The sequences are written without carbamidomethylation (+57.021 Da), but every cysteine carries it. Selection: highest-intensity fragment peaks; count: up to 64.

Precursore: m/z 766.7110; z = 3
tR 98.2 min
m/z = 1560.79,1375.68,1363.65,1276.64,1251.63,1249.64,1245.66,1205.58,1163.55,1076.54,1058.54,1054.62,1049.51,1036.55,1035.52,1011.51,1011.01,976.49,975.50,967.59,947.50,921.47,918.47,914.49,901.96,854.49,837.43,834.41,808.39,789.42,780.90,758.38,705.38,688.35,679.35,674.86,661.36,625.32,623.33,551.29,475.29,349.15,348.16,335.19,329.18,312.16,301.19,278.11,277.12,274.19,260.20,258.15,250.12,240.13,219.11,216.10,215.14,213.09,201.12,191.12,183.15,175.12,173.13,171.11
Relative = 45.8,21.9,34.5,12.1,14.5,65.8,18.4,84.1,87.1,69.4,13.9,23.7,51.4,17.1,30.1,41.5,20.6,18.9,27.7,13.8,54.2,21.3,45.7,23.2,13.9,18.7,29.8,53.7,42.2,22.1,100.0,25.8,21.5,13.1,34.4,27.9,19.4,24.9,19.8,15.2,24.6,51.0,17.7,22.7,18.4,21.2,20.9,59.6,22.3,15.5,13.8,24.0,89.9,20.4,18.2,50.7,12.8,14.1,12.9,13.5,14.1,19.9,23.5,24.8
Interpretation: NYAFEIPDVPEKSEYLEVR, probability 99%
PTMs: none | Intensity explained: 35% | Backbone bonds with an ion: 9 of 18 | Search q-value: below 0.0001
Fragment ions: y1 at 175.12, a2 at 250.12, y2 at 274.19, b2 at 278.11, int PDV at 312.16, int AFE at 348.16, b3 at 349.15, y10²⁺ at 625.32, y5-H2O at 661.36, y11²⁺ at 674.86, y13²⁺ at 780.90, y14²⁺ at 837.43, y15²⁺ at 901.96, y16²⁺ at 975.50, y17²⁺ at 1011.01, y17²⁺ 13C at 1011.51, y10 at 1249.64, y13 at 1560.79
Probable second peptide in the scan: IIAKGEELLSPLNLEQAAYAR/3 at m/z 767.09, with y5 at 551.29, y6 at 679.35, y7 at 808.39, y8 at 921.47, b9 at 967.59, y9 at 1035.52, b10 at 1054.62, y11 at 1245.66

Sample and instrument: The sample was sourced from Cricetulus griseus. Sample conditions: strain: CHO-K1 (monoclonal antibody producing); material: cells; medium: SFM-II; treatment: temperature shift to 31 °C. The peptides come from proteins digested with trypsin. Recorded with HCD fragmentation (instrument: Orbitrap Eclipse).